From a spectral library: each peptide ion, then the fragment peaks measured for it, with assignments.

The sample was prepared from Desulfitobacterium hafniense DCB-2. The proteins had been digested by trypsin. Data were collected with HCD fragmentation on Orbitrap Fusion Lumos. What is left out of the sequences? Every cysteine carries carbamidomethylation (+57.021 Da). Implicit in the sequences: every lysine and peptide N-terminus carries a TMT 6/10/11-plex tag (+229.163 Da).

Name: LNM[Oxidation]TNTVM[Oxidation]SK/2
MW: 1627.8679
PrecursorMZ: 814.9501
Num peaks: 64
173.151 4
176.161 4
186.155 4
188.161 6
230.172 83 tag ion
260.207 3
273.215 8
288.239 4
301.247 6
315.263 23 a1
343.258 28 b1
376.280 25 y1
386.301 3
412.280 6
429.307 35 a2
443.323 4
457.303 29 b2
463.313 23 y2
471.282 7
489.293 3
512.346 6
540.341 11 b3-64
546.351 34 y3-64
587.378 4
610.350 4 y3
613.394 5
619.405 6
641.389 9 b4-64
645.421 15 y4-64
684.432 3
715.432 12
727.438 5
728.939 9
729.928 3
741.946 5
742.439 13
746.469 10 y5-64
750.951 100
755.433 17 b5-64
775.439 10
782.951 17 precursor-64^2+
812.455 4
828.487 10
838.471 4
856.482 19 b6-64
860.513 24 y6-64
910.530 4
920.482 3 b6
924.512 8 y6
927.556 29
937.541 4
955.551 15 b7-64
961.562 11 y7-64
969.531 5
991.555 9
1038.590 7
1044.600 8
1158.644 12
1271.729 6
1325.746 4
1342.768 15
1343.766 17
1345.776 10
1346.774 12
Assignment confidence: 99%

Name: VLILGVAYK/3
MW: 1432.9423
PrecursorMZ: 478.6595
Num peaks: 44
119.050 1
133.087 1
136.077 28 Y immonium
143.119 3 int. LG-28
157.099 3 int. GV
171.114 2 int. LG
173.151 1
176.161 1
188.161 1
207.115 10
228.136 1 int. GVA
230.172 25 tag ion
230.179 1
270.176 3 y2^2+
301.247 10 a1
328.258 1
329.242 29 b1
331.258 1
334.752 2
359.253 2 y1-17
363.264 1
375.277 1
376.280 67 y1
414.332 5 a2
441.323 1
441.344 1
442.327 75 b2
527.417 10 a3
538.341 1
539.345 73 y2
554.409 1
555.412 92 b3
610.382 56 y3
640.502 2 a4
668.497 29 b4
681.529 1
697.524 1 a5
709.452 3 y4
724.517 2
725.519 100 b5
766.474 9 y5
796.594 4 a6
824.589 8 b6
895.626 2 b7
Assignment confidence: 99%

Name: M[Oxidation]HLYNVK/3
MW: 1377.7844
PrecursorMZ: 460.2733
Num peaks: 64
110.072 11 H immonium
136.077 54 Y immonium
173.151 2
176.161 3
186.126 4
188.162 2
198.633 3
210.634 2
211.642 34
225.639 9
230.173 46 tag ion
233.095 3
243.641 53
247.199 3
248.183 2
249.162 7
257.639 26 b2^2+
260.207 2
261.090 2
262.187 2
268.184 6
278.117 7 int. YN
282.182 4
285.216 8
300.184 11
313.211 25
314.182 7 b3^2+
331.258 2
342.201 4
349.717 4
359.254 2 y1-17
363.715 2
376.280 74 y1
377.210 32 b1
381.717 2
386.265 6
396.260 2
398.226 2
406.281 3
420.737 4
422.276 25
423.248 2
450.272 93 b2-64
457.339 4 y2-18
475.350 37 y2
485.335 10
486.275 22 a2
513.268 2
514.271 100 b2
535.362 10
555.340 2
563.357 23 b3-64
572.367 12 y3-17
589.394 57 y3
599.361 3 a3
600.363 9
627.356 11 b3
726.422 3 b4-64
730.371 5
735.432 7 y4-17
752.459 28 y4
763.428 6
840.466 3 b5-64
865.545 2 y5
Assignment confidence: 99%